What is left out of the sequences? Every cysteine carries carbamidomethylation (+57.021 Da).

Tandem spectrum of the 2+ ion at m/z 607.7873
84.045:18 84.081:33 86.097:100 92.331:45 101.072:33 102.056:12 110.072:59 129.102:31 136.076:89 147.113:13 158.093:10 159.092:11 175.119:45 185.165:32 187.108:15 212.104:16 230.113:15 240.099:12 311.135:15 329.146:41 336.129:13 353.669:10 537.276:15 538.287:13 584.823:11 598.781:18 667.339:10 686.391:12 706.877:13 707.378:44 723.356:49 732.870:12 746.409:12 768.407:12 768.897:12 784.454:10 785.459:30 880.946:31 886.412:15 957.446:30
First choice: QEAYWAQYR, 99%
Calculated mass: 1213.5516 Da; Precursor mass error: +6.9 ppm; Share of listed intensity explained: 43%; Cleavages seen: 5 of 8; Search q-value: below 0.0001; Protein's organism: Mus musculus; Precursor neutral mass: 1213.560 Da
Annotated peaks: {"84.045": "E-H2O immonium", "101.072": "a1", "102.056": "E immonium", "136.076": "Y immonium", "158.093": "y1-NH3", "159.092": "W immonium", "175.119": "y1", "230.113": "a2", "240.099": "b2-H2O", "311.135": "b3-H2O", "329.146": "b3", "353.669": "y5-NH3 2+", "537.276": "y4", "598.781": "precursor-H2O 2+", "723.356": "y5", "886.412": "y6", "957.446": "y7"}

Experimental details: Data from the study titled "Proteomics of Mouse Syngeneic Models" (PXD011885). The biological material was derived from Mus musculus. Ten commonly used mouse syngeneic tumor models were characterised by proteomics, alongside genomics and transcriptomics, to compare them with human tumors for immuno-oncology model selection. Cells grown in vitro and tumors grown in immunocompetent strain-matched mice were split into membrane-enriched and soluble fractions. These runs are membrane fractions, one per model. Recorded for this sample: strain: A20; tumor type: B cell lymphoma; extract: membrane-enriched fraction. The digest was prepared with trypsin. Instrument and fragmentation method: Q Exactive, HCD.